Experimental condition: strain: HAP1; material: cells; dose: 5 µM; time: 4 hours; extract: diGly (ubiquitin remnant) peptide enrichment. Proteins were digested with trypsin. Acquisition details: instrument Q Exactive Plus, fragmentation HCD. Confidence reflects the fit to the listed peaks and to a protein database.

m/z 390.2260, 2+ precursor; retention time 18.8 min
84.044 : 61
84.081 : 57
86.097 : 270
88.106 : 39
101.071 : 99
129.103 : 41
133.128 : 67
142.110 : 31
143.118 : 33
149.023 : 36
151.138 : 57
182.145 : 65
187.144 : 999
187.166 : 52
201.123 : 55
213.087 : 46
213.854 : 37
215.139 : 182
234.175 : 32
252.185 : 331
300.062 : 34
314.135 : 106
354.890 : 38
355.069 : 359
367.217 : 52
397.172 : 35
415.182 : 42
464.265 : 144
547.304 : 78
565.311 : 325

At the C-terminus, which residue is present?
K, lysine.

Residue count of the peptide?
Number of residues: 7.

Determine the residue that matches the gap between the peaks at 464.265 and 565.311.
The gap equals 101.046 and corresponds to threonine (T), which has a residue mass of 101.048.

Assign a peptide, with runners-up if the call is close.
  TITPDTK[+4.0251]	99%

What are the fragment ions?
151.138 (y1+ +K[+4.0251]), 252.185 (y2+ +T), 367.217 (y3+ +D), 464.265 (y4+ +P), 565.311 (y5+ +T), 215.139 (b2+ +TI), 133.128 (y1-H2O+), 234.175 (y2-H2O+), 547.304 (y5-H2O+), 187.144 (a2+), 213.087 (PD internal), 314.135 (TPD internal), 415.182 (TPDT internal), 86.097 (Imm-L/I)

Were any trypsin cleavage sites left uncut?
Count: 0.

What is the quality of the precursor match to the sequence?
Theoretical m/z 390.2260; mass error 0.0 ppm.